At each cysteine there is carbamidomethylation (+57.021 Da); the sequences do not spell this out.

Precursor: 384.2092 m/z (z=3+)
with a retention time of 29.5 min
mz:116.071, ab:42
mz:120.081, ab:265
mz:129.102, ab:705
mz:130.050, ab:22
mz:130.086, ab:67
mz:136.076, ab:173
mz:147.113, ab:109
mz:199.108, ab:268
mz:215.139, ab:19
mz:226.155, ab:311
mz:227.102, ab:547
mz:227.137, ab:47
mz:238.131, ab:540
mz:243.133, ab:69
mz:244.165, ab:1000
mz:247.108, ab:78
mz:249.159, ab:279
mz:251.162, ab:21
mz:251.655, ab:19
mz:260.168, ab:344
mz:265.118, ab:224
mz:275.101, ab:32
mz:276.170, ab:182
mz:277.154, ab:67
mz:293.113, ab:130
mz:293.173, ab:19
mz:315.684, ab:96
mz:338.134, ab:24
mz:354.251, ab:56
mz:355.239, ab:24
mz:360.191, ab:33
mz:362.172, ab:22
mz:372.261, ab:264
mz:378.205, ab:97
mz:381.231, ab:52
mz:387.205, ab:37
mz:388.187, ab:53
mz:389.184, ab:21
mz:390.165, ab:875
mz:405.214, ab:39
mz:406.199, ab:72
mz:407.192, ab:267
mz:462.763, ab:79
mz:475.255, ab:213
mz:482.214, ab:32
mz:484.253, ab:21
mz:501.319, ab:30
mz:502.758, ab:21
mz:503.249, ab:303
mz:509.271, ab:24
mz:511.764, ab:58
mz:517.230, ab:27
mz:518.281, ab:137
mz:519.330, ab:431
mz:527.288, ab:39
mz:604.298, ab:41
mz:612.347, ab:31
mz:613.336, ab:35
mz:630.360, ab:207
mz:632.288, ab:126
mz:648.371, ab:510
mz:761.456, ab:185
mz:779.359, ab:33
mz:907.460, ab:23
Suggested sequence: PEYIEFKPK - near certain
Elemental formula: C56H83N11O15
Monoisotopic mass: 1149.6070 Da
Matched intensity: 87%
Bond coverage: 8 of 8
Residues whose order the peaks leave open: none
Peak annotations: 147.11 (y1+) | 244.17 (y2+) | 372.26 (y3+) | 519.33 (y4+) | 260.17 (y4++) | 648.37 (y5+) | 761.46 (y6+) | 381.23 (y6++) | 462.76 (y7++) | 527.29 (y8++) | 227.10 (b2+) | 390.17 (b3+) | 503.25 (b4+) | 632.29 (b5+) | 779.36 (b6+) | 907.46 (b7+) | 502.76 (b8++) | 129.10 (y1-H2O+) | 130.09 (y1-NH3+) | 226.16 (y2-H2O+) | 227.14 (y2-NH3+) | 354.25 (y3-H2O+) | 501.32 (y4-H2O+) | 251.66 (y4-NH3++) | 630.36 (y5-H2O+) | 315.68 (y5-H2O++) | 518.28 (y8-H2O++) | 199.11 (a2+) | 362.17 (a3+) | 475.26 (a4+) | 604.30 (a5+) | 378.21 (parent-H2O+++) | 215.14 (int(IE-CO)) | 243.13 (int(IE)) | 249.16 (int(YI-CO)) | 265.12 (int(EY-CO)) | 275.10 (int(EY-H2O)) | 276.17 (int(FK)) | 277.15 (int(YI)) | 293.11 (int(EY)) | 387.21 (int(EFK-H2O)) | 388.19 (int(EYI-H2O)) | 405.21 (int(EFK)) | 406.20 (int(EYI)) | 120.08 (F immonium) | 136.08 (Y immonium)

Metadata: Recorded for this sample: run type: standard. Frag. method: HCD. The sample consists of synthetic peptides.